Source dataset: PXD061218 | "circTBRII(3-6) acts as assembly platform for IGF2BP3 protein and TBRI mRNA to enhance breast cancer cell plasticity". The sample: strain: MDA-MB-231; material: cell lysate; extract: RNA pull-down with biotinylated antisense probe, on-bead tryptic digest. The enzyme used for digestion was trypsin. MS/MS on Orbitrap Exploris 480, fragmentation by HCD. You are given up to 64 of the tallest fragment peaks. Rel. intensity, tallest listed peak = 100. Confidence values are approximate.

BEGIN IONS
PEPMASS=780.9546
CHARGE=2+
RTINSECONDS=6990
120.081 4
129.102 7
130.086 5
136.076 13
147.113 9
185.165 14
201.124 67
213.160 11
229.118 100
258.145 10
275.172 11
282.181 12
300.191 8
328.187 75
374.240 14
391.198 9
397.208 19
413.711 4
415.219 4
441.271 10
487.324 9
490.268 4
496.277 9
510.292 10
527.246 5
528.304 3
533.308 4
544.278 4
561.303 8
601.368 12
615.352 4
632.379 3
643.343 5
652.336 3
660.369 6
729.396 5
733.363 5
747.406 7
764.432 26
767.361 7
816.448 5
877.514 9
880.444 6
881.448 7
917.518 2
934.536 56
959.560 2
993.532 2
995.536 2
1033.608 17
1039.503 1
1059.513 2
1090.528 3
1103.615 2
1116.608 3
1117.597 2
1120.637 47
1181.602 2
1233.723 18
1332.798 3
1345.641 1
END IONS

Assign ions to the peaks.
- 147.113: y1
- 275.172: y2
- 374.240: y3
- 487.324: y4
- 601.368: y5
- 764.432: y6
- 877.514: y7
- 934.536: y8
- 1033.608: y9
- 1120.637: y10
- 1233.723: y11
- 1332.798: y12
- 229.118: b2
- 328.187: b3
- 441.271: b4
- 528.304: b5
- 129.102: y1-H2O
- 130.086: y1-NH3
- 258.145: y2-NH3
- 747.406: y6-NH3
- 917.518: y8-NH3
- 1103.615: y10-NH3
- 510.292: b5-H2O
- 201.124: a2
- 300.191: a3
- 185.165: IV-CO internal
- 213.160: IV internal
- 391.198: IYN internal
- 490.268: YNLV internal
- 136.076: immonium Y

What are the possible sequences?
DIVISVGIYNLVQK (prob. 0.99)

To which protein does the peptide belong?
X-ray repair cross-complementing protein 6 (XRCC6, P12956), residues 266 to 279.